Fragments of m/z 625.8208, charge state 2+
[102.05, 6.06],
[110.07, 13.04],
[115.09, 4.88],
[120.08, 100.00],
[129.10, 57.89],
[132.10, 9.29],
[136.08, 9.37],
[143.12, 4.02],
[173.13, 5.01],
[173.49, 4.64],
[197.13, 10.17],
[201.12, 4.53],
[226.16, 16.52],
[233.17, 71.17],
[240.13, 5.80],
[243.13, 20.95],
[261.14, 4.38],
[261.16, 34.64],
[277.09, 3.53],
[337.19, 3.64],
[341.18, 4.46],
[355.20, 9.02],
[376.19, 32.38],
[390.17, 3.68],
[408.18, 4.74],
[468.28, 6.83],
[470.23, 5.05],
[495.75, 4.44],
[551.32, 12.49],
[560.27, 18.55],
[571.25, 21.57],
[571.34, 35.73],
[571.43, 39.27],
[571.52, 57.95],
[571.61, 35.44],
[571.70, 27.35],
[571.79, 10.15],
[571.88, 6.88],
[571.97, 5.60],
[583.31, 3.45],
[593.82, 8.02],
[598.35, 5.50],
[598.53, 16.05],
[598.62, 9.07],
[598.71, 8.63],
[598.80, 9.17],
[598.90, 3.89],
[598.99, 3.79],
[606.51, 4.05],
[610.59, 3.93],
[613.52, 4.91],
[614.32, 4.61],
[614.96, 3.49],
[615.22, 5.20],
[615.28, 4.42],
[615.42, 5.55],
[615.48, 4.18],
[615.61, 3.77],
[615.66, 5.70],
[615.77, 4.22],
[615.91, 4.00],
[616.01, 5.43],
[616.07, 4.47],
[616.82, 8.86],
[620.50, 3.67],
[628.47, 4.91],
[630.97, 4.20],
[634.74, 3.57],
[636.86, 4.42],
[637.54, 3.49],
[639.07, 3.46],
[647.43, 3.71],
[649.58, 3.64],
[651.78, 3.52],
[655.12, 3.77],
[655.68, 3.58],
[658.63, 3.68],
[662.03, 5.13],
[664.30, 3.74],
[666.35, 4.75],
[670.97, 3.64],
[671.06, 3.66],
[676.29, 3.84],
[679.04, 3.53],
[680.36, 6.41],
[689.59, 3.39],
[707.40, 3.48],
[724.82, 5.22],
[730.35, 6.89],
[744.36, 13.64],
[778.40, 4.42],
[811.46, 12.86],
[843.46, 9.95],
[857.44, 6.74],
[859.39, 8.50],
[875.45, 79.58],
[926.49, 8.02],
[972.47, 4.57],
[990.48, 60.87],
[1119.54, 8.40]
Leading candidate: FLDPKELM[Oxidation]EL (confidence 0.99)
Mods: oxidation on M8
Molecular formula: C57H91N11O18S
Error: +0.5 ppm
Matched intensity: 43%
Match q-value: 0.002
Source protein: Lymphoid-specific helicase (HELLS, Q9NRZ9)
Neutral mass: 1249.627 Da
Fragment annotation:
102.05	immonium E
120.08	immonium F
132.10	y1
226.16	int(PK)
233.17	a2
243.13	y2-H2O
261.14	y2
261.16	b2
277.09	int(M[Oxidation]E)
337.19	int(PKE-H2O)
341.18	int(DPK)
355.20	int(PKE)
376.19	b3
390.17	y3-H2O
408.18	y3
468.28	int(PKEL)
470.23	int(DPKE)
495.75	b8++
560.27	b9++
593.82	prec-CH4SO++
616.82	prec-H2O++
744.36	int(PKELM[Oxidation]E)
778.40	y6
811.46	y7-CH4SO
843.46	b7
857.44	y7-H2O
875.45	y7
926.49	y8-CH4SO
1119.54	b9

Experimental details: Origin (species): Homo sapiens. A protease was not used on the sample before the peptides were measured. Mass spectrometer Orbitrap Fusion, fragmentation HCD.